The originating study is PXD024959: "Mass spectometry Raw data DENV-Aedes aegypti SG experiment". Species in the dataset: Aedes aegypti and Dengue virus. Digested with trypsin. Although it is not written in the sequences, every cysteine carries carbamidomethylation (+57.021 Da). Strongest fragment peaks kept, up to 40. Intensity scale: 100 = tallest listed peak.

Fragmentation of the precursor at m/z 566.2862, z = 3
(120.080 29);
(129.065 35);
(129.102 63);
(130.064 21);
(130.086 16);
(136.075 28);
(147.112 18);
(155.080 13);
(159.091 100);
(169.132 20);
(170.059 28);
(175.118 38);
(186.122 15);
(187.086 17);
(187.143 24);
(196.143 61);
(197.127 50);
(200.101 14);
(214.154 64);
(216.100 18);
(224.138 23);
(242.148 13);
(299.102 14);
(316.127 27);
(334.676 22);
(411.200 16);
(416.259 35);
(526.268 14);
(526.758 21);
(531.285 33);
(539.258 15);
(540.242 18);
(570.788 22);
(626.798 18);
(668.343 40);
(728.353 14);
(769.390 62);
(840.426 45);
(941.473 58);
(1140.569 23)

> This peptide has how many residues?
It has 14 residues.

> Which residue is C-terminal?
The residue is arginine (R).

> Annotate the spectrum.
y1 +R 175.118
y3 +QL 416.259
y4 +D 531.285
y5 +H 668.343
y5^2 334.676
y6 +T 769.390
y7 +A 840.426
y8 +T 941.473
y10 +AQ 1140.569
y10^2 570.788
y12^2 +WE 728.353
b2 +QI 242.148
y9-H2O^2 526.268
y9-NH3^2 526.758
y11-NH3^2 626.798
b2-H2O 224.138
b3-NH3 411.200
b4-H2O 539.258
b4-NH3 540.242
a2 214.154
int AQ 200.101
int WE 316.127
immonium W 159.091

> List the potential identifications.
QIWEAQTATHDQLR (confidence 0.99)

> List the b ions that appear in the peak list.
b2.

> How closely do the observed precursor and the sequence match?
The calculated m/z equals 566.2849; accordingly, the error equals +2.3 ppm.